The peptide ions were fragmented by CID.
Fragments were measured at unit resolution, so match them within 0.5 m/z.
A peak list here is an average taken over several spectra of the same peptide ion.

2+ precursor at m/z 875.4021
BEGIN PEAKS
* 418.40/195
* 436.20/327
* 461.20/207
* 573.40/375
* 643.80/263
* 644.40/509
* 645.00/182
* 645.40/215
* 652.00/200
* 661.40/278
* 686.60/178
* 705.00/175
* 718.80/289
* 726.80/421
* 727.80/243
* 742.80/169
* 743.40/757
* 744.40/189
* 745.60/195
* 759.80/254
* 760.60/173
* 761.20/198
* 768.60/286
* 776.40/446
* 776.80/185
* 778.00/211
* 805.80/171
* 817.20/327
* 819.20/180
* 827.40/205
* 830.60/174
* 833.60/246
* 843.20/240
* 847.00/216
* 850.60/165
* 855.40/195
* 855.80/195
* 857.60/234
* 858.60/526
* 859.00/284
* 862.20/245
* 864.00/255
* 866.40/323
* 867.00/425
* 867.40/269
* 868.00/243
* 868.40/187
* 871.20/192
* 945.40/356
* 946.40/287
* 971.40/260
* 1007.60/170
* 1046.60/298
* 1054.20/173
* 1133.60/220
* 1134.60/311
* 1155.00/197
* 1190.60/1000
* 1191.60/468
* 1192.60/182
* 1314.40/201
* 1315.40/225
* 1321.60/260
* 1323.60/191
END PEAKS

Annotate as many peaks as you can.
436.20 = y3+ | 573.40 = y4+ | 644.40 = y5+ | 743.40 = y6+ | 858.60 = y7+ | 945.40 = y8+ | 1046.60 = y9+ | 1133.60 = y10+ | 1190.60 = y11+ | 1321.60 = y12+ | 661.40 = y12++ | 726.80 = y13++ | 776.40 = y14++ | 1007.60 = b10+ | 866.40 = precursor-H2O++ | 744.40 = y6+ M+1 | 1191.60 = y11+ M+1

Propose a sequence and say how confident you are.
VVVMMGSTSDVAHC[+57.0215]EK
How sure: 99%